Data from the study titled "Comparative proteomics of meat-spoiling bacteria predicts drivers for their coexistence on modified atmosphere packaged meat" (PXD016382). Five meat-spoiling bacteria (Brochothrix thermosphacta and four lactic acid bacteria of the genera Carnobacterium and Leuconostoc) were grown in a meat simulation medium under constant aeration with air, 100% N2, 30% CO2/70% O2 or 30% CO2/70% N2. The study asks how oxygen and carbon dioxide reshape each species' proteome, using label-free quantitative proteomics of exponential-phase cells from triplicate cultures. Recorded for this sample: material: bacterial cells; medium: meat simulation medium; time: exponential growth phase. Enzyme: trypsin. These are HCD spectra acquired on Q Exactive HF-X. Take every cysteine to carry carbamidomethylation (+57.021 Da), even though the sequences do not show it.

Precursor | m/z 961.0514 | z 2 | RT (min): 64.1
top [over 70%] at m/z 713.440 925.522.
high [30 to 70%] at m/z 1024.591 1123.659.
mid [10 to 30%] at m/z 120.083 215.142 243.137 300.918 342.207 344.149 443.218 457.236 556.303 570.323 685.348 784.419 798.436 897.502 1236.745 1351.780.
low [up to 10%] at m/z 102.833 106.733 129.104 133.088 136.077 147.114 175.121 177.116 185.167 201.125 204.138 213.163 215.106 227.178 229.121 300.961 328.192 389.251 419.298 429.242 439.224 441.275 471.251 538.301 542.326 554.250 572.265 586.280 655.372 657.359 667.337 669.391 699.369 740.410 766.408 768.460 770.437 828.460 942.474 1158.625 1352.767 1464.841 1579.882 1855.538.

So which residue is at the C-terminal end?
R, that is, arginine.

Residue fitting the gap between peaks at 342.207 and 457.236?
With a residue mass of 115.027, aspartate (D) matches the gap of 115.029.

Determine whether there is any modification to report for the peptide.
No modification to report.

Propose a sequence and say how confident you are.
  LEVDLDLVVPDPNLTLR 99%

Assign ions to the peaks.
175.121 is y1, 185.167 is int LV-CO, 201.125 is int EV-CO, 213.163 is int LV, 215.106 is int VD, 215.142 is a2, 229.121 is int EV, 243.137 is b2, 328.192 is int VDL, 342.207 is b3, 344.149 is int EVD, 389.251 is y3, 429.242 is a4, 439.224 is b4-H2O, 441.275 is int LDLV, 443.218 is int VDLD, 457.236 is b4, 542.326 is a5, 570.323 is b5, 667.337 is b6-H2O, 685.348 is b6, 713.440 is y6, 770.437 is a7, 798.436 is b7, 828.460 is y7, 897.502 is b8, 925.522 is y8, 1024.591 is y9, 1123.659 is y10, 1236.745 is y11, 1351.780 is y12, 1579.882 is y14

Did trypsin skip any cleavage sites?
Zero missed sites.

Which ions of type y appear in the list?
y1, y3, y6, y7, y8, y9, y10, y11, y12 and y14.

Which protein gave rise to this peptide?
UvrABC system protein A (uvrA, A0AAW9JU16, Carnobacterium maltaromaticum), residues 286 to 302.

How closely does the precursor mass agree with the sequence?
The calculated m/z is 961.0357, so the error is +16.4 ppm.